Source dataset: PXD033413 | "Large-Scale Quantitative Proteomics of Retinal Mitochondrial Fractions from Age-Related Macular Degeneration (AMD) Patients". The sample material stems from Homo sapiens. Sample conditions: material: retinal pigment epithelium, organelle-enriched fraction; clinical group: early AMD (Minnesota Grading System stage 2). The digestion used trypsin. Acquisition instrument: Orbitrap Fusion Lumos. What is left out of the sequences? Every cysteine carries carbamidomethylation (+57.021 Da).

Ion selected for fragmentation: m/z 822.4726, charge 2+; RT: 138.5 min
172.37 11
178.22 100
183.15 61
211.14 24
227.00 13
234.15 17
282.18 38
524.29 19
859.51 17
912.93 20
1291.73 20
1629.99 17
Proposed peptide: PLAATSMLITQGLISK
Estimated probability: 90%
PTMs: none
Calculated monoisotopic mass: 1642.9328 Da
Precursor mass error: -1.3 ppm
Explained intensity: 49%
Bond coverage: 5 of 15
Observed mass: 1642.931 Da
Termini: one end was not made by the enzyme
Order not fixed by the main ion series: P1-L2, T5-L8, I9-I14, S15-K16
Annotated peaks:
- a2, 183.15
- b2, 211.14
- y2, 234.15
- b3, 282.18
- y8, 859.51
- y12, 1291.73